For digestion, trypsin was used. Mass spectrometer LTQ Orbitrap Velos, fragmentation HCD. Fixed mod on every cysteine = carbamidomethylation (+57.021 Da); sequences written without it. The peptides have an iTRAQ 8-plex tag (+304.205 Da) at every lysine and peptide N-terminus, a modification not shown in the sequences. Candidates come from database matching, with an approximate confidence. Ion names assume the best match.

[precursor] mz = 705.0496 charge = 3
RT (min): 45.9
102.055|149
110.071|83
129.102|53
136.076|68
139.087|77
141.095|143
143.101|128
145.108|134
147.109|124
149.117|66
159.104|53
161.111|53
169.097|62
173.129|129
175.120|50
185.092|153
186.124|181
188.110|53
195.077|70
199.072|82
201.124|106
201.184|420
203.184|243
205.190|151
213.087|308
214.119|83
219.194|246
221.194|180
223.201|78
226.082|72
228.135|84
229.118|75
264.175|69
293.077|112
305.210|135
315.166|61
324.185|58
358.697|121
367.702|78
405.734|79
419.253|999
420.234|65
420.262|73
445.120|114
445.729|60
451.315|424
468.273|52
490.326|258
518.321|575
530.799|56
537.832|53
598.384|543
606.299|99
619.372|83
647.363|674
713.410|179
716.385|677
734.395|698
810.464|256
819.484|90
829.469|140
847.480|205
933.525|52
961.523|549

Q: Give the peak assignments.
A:
ion	m/z
y1	451.315
y2	598.384
y3	713.410
y4	810.464
y4 2+	405.734
b1	419.253
b2	518.321
b3	647.363
b4	734.395
b5	847.480
b6	961.523
b4-H2O	716.385
b5-H2O	829.469
a2	490.326
a3	619.372
a5	819.484
a6	933.525
SI-CO internal	173.129
PD-CO internal	185.092
NV-CO internal	186.124
SI internal	201.124
PD internal	213.087
NV internal	214.119
IN internal	228.135
VE internal	229.118
SIN internal	315.166
immonium E	102.055
intact tag	305.210
b1 iso1	420.262

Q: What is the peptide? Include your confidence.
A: NVESINVENPDFK
Reliability: 99%

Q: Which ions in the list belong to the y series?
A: y1, y2, y3 and y4.

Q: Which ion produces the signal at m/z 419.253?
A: The peak at m/z 419.253 comes from b1, that is, the first residue (N), charge 1+.